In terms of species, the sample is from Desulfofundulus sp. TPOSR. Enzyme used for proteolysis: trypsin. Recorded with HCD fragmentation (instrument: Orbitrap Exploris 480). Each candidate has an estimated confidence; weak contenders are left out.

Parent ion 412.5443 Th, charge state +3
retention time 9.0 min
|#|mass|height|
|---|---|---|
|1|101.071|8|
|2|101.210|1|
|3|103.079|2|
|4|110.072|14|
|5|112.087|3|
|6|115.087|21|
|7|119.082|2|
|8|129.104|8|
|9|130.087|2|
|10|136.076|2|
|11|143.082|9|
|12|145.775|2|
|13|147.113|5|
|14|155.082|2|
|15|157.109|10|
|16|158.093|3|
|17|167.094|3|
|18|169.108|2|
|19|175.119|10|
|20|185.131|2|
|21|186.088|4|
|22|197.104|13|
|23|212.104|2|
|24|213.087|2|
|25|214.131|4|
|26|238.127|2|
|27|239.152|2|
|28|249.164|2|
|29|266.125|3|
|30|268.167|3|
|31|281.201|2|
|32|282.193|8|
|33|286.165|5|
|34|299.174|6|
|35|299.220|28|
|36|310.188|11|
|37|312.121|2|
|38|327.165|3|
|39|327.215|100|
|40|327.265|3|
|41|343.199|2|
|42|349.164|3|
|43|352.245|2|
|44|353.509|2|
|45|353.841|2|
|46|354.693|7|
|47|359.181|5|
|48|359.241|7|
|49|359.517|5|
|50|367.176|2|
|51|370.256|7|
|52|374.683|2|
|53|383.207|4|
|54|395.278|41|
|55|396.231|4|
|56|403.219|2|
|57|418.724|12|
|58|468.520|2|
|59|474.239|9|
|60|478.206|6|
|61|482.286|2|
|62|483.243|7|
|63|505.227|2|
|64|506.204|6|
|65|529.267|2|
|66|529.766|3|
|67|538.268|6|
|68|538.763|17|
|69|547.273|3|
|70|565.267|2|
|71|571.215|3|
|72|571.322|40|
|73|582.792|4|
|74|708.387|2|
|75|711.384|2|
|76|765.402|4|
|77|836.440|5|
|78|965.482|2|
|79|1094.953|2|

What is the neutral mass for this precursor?
Take the m/z, subtract 1.00728, multiply what remains by 3, and you get 1234.611 Da.

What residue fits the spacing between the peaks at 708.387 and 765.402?
A gap of 57.015 fits glycine (G), residue mass 57.021.

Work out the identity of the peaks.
{"y1 +R": 175.119, "y3 +LA": 359.241, "y5 +PD": 571.322, "y5 2+": 286.165, "y6 +H": 708.387, "y6 2+": 354.693, "y7 +G": 765.402, "y7 2+": 383.207, "y8 +A": 836.440, "y8 2+": 418.724, "y9 +E": 965.482, "y9 2+": 483.243, "y10 2+ +Q": 547.273, "y11 2+ +A": 582.792, "b2 +AA": 143.082, "y1-H2O": 157.109, "y1-NH3": 158.093, "y9-H2O 2+": 474.239, "y10-H2O 2+": 538.268, "y10-NH3 2+": 538.763, "a2": 115.087, "internal AGH": 266.125, "imm Q": 101.071, "imm H": 110.072, "imm R-NH3": 112.087}

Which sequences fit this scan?
1. AAQEAGHPDLAR (prob. 99%)